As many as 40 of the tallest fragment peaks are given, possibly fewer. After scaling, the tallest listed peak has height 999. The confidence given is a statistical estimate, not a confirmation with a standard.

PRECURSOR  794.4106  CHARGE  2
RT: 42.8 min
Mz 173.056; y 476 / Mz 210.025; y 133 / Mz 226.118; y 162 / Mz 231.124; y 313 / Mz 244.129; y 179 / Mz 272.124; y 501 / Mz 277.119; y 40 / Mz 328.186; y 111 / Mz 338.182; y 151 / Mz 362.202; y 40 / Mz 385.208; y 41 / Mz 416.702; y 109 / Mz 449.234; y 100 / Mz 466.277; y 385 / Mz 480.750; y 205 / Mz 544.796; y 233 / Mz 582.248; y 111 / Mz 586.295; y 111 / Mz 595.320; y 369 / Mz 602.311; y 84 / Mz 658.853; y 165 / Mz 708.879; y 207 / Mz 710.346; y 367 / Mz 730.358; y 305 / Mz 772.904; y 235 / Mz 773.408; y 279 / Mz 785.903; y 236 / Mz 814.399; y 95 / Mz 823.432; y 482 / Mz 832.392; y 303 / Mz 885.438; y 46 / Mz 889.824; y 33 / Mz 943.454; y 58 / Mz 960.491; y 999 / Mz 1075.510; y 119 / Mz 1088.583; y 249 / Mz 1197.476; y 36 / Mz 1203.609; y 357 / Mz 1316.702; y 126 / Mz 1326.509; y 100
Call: [+43.0058]-EVLDKHIDEYRK [90%]
Elemental formula: C69H110N20O23; Calculated monoisotopic mass: 1586.8053 Da; Precursor mass error: +0.9 ppm; Explained intensity: 64%; Bond coverage: 9 of 11; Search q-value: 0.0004; Taxon: Salmo salar; Precursor neutral mass: 1586.807 Da
Marked peaks:
mz,ion
466.277,y3 +YRK
595.320,y4 +E
710.346,y5 +D
823.432,y6 +I
960.491,y7 +H
480.750,y7++
1088.583,y8 +K
544.796,y8++
1203.609,y9 +D
602.311,y9++
1316.702,y10 +L
658.853,y10++
173.056,b1 +[+43.0058]-E
272.124,b2 +V
385.208,b3 +L
244.129,a2
785.903,precursor-NH3++
328.186,VLD internal

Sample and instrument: This sample is of Salmo salar origin. Sample details: material: blood plasma. The protease used was trypsin. Source instrument: Q Exactive.